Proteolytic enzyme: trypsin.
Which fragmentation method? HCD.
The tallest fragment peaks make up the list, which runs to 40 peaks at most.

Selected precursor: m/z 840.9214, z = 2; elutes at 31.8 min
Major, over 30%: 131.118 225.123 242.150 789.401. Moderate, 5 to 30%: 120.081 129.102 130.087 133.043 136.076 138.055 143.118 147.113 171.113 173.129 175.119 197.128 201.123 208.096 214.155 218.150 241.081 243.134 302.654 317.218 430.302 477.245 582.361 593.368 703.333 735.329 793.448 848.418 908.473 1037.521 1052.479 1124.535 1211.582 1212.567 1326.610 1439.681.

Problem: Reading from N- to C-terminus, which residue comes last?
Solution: Lysine [K].

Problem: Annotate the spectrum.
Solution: 147.113 = y1+ | 218.150 = y2+ | 317.218 = y3+ | 430.302 = y4+ | 593.368 = y5+ | 793.448 = y7+ | 908.473 = y8+ | 1037.521 = y9+ | 1211.582 = y11+ | 1326.610 = y12+ | 1439.681 = y13+ | 242.150 = b2+ | 129.102 = y1-H2O+ | 130.087 = y1-NH3+ | 201.123 = y2-NH3+ | 225.123 = b2-NH3+ | 214.155 = a2+ | 143.118 = internal-VA-CO | 171.113 = internal-VA | 136.076 = immonium Y

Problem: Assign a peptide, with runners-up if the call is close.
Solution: {"LQLDSSEDAEYIVAK": "99%"}

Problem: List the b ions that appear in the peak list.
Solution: b2.

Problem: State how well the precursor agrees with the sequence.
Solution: Error +1.7 ppm vs. calculated m/z 840.9200.

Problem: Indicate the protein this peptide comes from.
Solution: 26S proteasome regulatory subunit RPN3 (EmuJ_000395500, A0A068Y3Q4), residues 390 to 404.

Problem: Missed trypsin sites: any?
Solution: No.